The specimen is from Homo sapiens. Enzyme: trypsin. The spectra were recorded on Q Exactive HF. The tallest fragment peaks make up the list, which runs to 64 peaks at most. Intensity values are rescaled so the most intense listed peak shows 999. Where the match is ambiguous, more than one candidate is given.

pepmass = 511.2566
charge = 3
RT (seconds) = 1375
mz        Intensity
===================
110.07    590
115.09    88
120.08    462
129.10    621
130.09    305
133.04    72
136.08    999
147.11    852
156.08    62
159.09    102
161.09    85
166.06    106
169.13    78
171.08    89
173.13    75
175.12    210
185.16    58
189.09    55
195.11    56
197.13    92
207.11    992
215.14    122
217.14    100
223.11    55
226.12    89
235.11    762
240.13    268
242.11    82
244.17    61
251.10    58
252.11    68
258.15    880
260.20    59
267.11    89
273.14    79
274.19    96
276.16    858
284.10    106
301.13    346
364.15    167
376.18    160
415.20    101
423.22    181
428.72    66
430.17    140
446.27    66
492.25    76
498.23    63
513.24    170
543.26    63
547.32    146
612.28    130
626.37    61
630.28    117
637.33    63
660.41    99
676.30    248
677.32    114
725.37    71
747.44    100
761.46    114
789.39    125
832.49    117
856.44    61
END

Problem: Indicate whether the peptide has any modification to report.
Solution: The answer is no.

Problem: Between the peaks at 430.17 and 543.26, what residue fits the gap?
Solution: Observed 113.09, residue mass 113.08, matched to leucine or isoleucine (L/I).

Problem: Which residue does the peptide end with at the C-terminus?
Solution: Lysine, i.e. K.

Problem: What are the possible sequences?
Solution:
1. YHEISIIYHNDK (0.99)

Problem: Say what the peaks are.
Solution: Imm-H 110.07, y1-18 129.10, y1-17 130.09, Imm-Y 136.08, y1 147.11, a2 273.14, b2 301.13, y3 376.18, b3 430.17, y4 513.24, b4 543.26, b5-18 612.28, b5 630.28, y5 676.30, b6-18 725.37, y6 789.39

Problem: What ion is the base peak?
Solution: For m/z 136.08, the assignment is Imm-Y: the immonium ion of tyrosine.

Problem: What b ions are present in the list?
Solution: b2, b3, b4 and b5.